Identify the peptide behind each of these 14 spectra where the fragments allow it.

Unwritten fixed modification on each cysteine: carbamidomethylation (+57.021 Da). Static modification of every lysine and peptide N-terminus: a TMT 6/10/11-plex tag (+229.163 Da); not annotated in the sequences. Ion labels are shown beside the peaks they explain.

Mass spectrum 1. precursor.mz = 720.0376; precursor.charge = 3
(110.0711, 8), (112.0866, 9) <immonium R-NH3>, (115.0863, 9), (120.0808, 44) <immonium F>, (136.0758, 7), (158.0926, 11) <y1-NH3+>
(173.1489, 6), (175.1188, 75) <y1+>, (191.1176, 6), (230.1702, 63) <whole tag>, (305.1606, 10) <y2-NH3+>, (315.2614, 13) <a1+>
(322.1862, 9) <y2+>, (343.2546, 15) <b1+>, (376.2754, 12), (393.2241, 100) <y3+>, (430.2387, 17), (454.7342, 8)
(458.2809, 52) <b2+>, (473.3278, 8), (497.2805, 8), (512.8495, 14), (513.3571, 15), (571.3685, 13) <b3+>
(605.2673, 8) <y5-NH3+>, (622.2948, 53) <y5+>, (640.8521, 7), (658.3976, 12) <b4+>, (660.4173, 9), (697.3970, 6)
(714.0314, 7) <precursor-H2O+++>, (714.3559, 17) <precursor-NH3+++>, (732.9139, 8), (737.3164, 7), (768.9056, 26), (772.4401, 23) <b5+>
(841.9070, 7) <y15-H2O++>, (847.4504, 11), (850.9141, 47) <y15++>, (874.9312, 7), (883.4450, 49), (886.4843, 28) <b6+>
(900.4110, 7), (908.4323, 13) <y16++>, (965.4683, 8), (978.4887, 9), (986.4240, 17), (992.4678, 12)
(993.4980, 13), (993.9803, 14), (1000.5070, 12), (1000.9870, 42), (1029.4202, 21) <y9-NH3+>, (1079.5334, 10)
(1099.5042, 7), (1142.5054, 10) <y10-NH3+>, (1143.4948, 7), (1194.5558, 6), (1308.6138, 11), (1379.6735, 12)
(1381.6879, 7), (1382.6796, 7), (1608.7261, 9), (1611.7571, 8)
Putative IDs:
1. IDLSNNLISSIDNDAFR plus a sodium ion in place of a proton (+21.982 Da), site not determined (confidence 90%)
From protein: Opticin (OPTC, Q9UBM4)
Position in protein: 182-198
Organism: Homo sapiens

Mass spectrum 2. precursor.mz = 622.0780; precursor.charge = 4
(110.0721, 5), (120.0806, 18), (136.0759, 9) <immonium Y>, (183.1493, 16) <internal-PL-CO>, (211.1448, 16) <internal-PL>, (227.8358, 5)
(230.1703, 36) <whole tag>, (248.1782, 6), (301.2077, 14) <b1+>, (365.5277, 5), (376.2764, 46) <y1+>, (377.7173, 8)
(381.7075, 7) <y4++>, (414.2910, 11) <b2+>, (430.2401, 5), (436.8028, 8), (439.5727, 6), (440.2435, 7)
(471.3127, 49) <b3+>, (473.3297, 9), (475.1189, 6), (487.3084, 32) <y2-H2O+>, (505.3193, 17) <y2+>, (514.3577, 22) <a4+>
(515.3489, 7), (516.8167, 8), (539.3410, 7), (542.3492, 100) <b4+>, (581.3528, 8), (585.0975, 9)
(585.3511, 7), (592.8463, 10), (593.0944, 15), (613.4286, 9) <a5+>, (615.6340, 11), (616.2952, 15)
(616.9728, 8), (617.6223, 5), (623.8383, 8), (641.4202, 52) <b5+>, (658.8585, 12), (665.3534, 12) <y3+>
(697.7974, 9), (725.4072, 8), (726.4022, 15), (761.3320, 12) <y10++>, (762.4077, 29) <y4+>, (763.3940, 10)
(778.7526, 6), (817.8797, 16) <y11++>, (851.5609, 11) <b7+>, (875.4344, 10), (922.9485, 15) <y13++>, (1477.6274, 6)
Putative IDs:
1. AIGAVPLIQGEYMIPCEK and a calcium ion in place of two protons (+37.947 Da), position not fixed by the fragments (confidence 90%)
From protein: Cathepsin D (CTSD, P07339)
Position in protein: 314-331
Organism: Homo sapiens

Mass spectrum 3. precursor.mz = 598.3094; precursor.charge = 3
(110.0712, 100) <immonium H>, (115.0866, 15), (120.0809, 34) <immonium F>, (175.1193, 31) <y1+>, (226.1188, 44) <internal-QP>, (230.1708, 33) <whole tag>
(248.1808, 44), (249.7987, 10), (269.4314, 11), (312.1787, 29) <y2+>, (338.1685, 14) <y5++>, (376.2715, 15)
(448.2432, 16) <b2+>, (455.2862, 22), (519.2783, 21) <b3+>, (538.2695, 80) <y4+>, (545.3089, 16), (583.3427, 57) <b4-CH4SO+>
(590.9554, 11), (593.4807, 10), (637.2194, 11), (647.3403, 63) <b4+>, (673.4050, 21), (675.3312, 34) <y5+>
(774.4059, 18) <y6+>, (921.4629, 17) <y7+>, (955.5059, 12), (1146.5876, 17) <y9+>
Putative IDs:
1. M[+15.9949]AAQPQFVHPEHR (confidence 99%)
Mods: oxidation on M1
Elemental formula: C76[13C]4H122N23[15N]O21S
Calculated mass: 1791.9042 Da
Matched intensity: 75%
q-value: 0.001
From protein: Calsyntenin-1 (CLSTN1, O94985)
Position in protein: 825-837
Organism: Homo sapiens

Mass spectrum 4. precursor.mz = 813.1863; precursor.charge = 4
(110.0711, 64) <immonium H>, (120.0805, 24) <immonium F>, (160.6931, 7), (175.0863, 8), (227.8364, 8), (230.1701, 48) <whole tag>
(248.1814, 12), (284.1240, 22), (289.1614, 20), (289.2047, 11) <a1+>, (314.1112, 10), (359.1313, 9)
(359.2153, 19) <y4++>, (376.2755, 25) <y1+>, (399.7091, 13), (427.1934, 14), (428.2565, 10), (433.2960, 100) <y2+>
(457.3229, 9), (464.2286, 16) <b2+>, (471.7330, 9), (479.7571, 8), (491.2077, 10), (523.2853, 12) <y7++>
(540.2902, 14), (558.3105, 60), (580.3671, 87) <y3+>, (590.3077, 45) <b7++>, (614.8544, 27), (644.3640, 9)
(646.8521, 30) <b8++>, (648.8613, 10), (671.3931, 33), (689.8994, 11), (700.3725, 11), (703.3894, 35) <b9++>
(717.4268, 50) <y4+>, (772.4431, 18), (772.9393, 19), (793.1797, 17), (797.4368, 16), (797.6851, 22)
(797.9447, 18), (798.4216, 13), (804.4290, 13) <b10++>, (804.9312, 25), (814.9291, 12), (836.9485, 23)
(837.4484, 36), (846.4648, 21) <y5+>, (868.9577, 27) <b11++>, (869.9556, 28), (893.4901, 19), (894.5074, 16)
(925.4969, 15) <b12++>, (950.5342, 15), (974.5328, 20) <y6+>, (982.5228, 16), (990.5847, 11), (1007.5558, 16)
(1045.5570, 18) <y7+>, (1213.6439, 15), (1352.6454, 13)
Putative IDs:
1. SM[+15.9949]GGKEDLIW[+15.9949]ELLNQAQEHFGK (confidence 90%)
Mods: oxidation on M2 and oxidation on W10
Elemental formula: C136[13C]12H232N33[15N]3O43S
Calculated mass: 3248.7108 Da
Matched intensity: 49%
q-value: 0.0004
From protein: Serotransferrin (TF, P02787)
Position in protein: 274-295
Organism: Homo sapiens

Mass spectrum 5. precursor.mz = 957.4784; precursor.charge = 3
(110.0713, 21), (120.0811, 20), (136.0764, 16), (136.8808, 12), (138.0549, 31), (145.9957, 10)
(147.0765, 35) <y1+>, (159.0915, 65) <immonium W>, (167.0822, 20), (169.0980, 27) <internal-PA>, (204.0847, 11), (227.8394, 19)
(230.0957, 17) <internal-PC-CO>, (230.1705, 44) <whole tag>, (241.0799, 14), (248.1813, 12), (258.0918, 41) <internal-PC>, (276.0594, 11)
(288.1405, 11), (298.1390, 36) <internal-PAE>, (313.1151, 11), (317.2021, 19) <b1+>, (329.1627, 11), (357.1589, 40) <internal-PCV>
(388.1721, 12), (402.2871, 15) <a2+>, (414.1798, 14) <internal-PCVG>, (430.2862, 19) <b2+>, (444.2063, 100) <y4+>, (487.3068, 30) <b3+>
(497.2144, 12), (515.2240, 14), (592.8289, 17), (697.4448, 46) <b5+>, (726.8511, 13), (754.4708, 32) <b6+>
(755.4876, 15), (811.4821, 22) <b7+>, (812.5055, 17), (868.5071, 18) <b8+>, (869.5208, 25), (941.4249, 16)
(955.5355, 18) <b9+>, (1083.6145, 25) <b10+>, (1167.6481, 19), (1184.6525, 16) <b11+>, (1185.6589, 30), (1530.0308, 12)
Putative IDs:
1. SLGPLGGGSQTWEGSGVLPCVGTPAEQ (confidence 90%)
Mods: only the fixed ones
Elemental formula: C121[13C]4H197N32[15N]O42S
Calculated mass: 2869.4119 Da
Matched intensity: 61%
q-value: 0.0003
From protein: Retinol-binding protein 3 (RBP3, P10745)
Position in protein: 285-311
Organism: Homo sapiens

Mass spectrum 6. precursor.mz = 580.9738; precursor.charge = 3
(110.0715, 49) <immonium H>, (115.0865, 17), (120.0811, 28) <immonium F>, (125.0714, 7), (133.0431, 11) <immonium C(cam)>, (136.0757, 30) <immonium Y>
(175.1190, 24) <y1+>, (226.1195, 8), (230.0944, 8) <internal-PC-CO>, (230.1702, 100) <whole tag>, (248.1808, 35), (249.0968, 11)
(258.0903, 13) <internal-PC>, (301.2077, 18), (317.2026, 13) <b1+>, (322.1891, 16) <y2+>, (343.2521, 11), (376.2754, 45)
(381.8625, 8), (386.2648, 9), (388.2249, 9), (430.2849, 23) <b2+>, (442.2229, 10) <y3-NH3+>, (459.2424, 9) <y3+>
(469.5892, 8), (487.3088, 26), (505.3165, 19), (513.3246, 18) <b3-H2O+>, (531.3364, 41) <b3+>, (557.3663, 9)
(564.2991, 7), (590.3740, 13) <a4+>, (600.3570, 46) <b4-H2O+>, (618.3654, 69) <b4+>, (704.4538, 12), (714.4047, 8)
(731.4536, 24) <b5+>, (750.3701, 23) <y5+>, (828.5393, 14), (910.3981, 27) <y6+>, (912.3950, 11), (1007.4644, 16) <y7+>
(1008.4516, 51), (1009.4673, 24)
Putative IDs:
1. SLTSLPCYQHFR via the M+3 peak (confidence 99%)
Mods: only the fixed ones
Elemental formula: C75[13C]4H121N20[15N]O21S
Calculated mass: 1736.8871 Da
Matched intensity: 63%
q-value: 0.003
From protein: Membrane frizzled-related protein (MFRP, Q9BY79)
Position in protein: 506-517
Organism: Homo sapiens

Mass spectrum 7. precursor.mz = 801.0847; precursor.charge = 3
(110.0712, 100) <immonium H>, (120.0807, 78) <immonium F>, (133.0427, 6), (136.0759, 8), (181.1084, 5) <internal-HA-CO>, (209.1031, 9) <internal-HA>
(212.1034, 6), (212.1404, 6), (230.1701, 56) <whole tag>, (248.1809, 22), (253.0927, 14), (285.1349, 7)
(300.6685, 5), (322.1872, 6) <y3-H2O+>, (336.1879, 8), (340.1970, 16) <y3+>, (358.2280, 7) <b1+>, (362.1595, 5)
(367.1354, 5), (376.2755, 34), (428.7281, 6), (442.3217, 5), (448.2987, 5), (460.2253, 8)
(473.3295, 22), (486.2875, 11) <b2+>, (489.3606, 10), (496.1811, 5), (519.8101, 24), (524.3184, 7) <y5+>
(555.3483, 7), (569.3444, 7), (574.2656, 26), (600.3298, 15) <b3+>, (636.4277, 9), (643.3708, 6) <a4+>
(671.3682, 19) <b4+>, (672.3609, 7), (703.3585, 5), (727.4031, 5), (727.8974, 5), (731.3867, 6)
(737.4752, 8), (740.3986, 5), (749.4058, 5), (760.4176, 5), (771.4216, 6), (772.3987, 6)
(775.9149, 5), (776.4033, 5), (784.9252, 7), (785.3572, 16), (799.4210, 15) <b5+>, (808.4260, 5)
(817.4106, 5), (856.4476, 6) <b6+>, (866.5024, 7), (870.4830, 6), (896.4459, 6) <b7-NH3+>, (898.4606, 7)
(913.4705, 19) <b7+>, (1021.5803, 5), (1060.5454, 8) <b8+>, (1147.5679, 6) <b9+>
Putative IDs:
1. QQNAQGGFSSTQDTVVALHAL (confidence 99%)
Mods: only the fixed ones
Elemental formula: C100[13C]4H166N29[15N]O35
Calculated mass: 2400.2236 Da
Matched intensity: 50%
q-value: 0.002

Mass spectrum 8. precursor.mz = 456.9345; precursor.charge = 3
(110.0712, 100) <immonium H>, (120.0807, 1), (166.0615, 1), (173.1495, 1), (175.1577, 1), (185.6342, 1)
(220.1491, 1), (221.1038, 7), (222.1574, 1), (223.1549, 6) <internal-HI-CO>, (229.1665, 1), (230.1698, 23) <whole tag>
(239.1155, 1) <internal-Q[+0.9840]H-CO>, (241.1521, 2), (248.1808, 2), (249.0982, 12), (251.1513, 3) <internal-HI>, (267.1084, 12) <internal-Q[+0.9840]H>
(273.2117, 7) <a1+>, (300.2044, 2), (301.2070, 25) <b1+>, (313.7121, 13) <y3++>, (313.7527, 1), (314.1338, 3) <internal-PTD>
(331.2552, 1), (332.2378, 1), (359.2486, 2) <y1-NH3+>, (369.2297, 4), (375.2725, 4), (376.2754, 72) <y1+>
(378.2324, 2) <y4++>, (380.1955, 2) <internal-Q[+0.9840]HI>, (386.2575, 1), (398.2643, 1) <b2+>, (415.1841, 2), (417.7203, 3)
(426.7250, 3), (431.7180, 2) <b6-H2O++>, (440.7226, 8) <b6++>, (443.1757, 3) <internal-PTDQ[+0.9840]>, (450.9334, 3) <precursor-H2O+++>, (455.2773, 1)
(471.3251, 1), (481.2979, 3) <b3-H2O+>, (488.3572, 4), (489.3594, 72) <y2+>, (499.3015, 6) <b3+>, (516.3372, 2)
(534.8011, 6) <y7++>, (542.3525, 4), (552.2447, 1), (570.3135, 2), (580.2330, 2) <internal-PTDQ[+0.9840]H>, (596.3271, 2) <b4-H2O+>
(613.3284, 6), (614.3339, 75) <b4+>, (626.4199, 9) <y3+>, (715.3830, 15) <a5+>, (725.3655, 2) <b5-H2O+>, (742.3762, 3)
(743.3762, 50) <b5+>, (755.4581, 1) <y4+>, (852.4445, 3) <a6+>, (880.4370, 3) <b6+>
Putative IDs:
1. APTDQ[+0.9840]HIK (confidence 99%)
Mods: deamidation on Q5
Elemental formula: C55[13C]8H103N13[15N]2O18
Calculated mass: 1367.7815 Da
Matched intensity: 87%
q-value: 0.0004
From protein: Collagen alpha-1(IX) chain (COL9A1, P20849)
Position in protein: 756-763
Organism: Homo sapiens

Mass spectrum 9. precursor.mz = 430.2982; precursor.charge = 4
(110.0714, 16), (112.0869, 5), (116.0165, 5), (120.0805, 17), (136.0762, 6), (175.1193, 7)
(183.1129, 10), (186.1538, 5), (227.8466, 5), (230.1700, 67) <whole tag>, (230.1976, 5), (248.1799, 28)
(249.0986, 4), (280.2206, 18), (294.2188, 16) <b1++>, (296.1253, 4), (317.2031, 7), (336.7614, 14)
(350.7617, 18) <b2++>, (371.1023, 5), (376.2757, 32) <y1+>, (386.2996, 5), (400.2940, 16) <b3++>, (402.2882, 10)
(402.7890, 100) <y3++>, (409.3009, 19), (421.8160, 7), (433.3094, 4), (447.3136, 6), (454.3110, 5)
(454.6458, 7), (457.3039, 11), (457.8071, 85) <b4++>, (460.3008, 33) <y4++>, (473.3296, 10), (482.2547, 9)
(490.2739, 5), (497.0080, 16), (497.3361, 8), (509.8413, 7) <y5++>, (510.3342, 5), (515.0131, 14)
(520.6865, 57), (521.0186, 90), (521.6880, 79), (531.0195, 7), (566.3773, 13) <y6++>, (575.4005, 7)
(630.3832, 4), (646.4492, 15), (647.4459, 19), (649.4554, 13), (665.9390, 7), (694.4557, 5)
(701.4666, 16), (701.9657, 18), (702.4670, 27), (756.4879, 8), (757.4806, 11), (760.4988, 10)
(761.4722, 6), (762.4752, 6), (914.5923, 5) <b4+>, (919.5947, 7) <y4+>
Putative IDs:
1. KIVN[+0.9840]AKK (confidence 98%)
Mods: deamidation on N4
Elemental formula: C68[13C]16H148N14[15N]4O18
Calculated mass: 1717.1637 Da
Matched intensity: 36%
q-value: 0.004
From protein: Tetranectin (CLEC3B, P05452)
Position in protein: 30-36
Organism: Homo sapiens

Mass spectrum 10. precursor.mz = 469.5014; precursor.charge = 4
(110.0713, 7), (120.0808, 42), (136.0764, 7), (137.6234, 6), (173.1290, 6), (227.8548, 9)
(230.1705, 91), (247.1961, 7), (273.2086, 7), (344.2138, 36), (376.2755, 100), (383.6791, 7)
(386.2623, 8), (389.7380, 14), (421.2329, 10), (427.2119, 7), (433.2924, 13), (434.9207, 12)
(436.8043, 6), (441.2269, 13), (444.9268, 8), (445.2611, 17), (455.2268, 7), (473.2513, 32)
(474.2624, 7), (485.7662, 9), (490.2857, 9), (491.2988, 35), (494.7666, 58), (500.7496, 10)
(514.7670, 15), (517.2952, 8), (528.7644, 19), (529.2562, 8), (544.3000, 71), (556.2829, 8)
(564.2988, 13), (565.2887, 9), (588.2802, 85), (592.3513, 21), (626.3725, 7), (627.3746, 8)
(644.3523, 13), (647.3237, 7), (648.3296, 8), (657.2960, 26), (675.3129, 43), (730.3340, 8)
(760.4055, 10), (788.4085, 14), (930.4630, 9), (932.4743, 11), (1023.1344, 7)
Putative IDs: none found

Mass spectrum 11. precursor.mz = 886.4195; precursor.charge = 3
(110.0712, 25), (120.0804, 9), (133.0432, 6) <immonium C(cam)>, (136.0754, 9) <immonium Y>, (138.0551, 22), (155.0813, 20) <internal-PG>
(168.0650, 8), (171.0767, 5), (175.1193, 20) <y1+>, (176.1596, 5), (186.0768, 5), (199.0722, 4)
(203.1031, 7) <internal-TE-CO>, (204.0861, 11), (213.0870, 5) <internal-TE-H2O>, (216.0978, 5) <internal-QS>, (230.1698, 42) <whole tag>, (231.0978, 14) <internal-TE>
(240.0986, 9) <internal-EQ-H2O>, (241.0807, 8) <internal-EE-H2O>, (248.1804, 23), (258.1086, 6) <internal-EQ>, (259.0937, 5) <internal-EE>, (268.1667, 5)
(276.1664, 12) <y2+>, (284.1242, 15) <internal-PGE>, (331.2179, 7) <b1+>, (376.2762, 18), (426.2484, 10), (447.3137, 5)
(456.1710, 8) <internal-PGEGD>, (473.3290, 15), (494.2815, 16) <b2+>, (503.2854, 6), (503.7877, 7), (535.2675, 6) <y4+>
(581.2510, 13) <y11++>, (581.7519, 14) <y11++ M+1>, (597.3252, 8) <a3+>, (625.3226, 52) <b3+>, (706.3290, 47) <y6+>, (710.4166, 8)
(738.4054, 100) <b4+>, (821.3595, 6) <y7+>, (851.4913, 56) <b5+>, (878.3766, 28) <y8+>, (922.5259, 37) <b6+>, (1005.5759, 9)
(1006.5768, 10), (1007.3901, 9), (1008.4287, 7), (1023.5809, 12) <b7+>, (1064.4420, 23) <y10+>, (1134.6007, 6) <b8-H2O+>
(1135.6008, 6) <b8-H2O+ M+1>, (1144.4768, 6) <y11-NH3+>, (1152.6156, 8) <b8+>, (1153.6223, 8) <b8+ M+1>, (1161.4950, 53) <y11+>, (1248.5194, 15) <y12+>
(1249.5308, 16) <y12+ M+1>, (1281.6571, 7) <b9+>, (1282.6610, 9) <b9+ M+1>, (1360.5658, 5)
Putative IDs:
1. TYMLLATEEQSPGEGDGNCVTR (confidence 99%)
Mods: only the fixed ones
Elemental formula: C107[13C]4H178N29[15N]O41S2
Calculated mass: 2656.2312 Da
Matched intensity: 76%
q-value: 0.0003
From protein: Ceruloplasmin (CP, P00450)
Position in protein: 156-177
Organism: Homo sapiens

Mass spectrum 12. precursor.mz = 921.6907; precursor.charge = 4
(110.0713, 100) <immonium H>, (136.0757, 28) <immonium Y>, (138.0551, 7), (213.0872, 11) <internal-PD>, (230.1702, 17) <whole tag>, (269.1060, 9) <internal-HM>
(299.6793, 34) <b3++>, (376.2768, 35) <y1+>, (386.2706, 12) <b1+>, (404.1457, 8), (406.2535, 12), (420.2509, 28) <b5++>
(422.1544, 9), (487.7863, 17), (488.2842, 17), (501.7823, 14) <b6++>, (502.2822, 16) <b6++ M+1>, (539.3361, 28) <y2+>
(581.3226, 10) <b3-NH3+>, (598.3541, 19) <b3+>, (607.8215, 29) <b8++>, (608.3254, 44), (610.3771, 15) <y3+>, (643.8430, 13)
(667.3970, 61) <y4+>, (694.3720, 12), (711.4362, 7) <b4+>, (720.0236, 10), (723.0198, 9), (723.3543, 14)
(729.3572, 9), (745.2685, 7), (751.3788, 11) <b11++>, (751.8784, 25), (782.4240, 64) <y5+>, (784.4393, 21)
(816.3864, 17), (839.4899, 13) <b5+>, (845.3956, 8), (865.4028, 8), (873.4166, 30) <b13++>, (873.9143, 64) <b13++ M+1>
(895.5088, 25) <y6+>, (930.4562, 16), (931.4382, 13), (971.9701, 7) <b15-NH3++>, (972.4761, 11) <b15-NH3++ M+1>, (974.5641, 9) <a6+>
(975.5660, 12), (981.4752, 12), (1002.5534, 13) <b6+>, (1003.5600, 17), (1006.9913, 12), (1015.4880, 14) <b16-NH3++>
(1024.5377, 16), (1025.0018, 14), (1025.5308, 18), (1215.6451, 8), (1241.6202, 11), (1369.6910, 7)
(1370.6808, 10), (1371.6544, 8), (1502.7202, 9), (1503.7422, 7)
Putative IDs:
1. RPDIQYPDATDEDITSHMESEELN[+0.9840]GAYK (confidence 98%)
Mods: deamidation on N24
Elemental formula: C152[13C]8H245N37[15N]2O58S
Calculated mass: 3682.7350 Da
Matched intensity: 62%
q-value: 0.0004
From protein: Osteopontin (SPP1, P10451)
Position in protein: 176-203
Organism: Homo sapiens

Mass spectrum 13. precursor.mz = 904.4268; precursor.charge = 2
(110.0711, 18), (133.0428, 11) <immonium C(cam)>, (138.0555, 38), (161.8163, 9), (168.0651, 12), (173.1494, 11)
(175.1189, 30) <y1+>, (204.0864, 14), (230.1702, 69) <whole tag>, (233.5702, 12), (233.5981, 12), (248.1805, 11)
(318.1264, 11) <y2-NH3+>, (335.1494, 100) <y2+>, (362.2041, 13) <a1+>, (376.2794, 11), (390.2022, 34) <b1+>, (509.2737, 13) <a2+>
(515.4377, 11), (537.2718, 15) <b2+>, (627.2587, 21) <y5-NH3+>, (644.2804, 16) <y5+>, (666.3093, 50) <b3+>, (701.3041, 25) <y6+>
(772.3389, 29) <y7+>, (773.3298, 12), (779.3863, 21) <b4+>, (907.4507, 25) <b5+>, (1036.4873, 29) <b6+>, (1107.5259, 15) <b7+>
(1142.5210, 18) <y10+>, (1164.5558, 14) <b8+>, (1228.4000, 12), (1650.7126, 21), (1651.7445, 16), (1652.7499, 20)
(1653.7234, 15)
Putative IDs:
1. CFELQEAGPPDCR (confidence 90%)
Mods: only the fixed ones
Elemental formula: C73[13C]4H119N20[15N]O25S2
Calculated mass: 1806.8232 Da
Matched intensity: 69%
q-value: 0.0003
From protein: Autotaxin (ENPP2, Q13822)
Position in protein: 63-75
Organism: Homo sapiens

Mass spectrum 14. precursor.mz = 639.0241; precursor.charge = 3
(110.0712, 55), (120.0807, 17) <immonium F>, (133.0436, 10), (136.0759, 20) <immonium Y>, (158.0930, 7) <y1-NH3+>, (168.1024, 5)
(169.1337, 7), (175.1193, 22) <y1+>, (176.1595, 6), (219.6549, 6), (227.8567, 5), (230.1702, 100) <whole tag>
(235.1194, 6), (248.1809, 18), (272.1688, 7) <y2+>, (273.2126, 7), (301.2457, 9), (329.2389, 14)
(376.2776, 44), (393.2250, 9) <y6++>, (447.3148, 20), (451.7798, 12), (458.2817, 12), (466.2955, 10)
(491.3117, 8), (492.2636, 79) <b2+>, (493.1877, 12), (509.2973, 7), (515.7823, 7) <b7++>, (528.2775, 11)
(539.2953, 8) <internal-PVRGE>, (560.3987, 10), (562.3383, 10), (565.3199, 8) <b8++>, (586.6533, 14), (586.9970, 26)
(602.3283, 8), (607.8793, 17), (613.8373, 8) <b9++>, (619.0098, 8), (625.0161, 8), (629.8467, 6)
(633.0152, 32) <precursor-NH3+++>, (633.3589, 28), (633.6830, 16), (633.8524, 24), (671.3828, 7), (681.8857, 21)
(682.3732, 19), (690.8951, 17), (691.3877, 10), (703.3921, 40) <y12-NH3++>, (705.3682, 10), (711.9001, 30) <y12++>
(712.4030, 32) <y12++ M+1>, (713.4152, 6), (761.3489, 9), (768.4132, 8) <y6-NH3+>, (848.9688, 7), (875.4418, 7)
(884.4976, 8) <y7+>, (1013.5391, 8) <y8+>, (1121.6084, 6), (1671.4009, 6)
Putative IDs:
1. FDPVRGEVPPRYPR via the M+1 peak (confidence 99%)
Mods: only the fixed ones
Elemental formula: C85[13C]4H137N24[15N]O22
Calculated mass: 1913.0475 Da
Matched intensity: 43%
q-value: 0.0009
From protein: Hemopexin (HPX, P02790)
Position in protein: 209-222
Organism: Homo sapiens

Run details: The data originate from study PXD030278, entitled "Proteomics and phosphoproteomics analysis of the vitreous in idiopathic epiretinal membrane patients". Sample origin: Homo sapiens. The digestion used trypsin. Fragmentation: HCD; instrument: Orbitrap Exploris 480.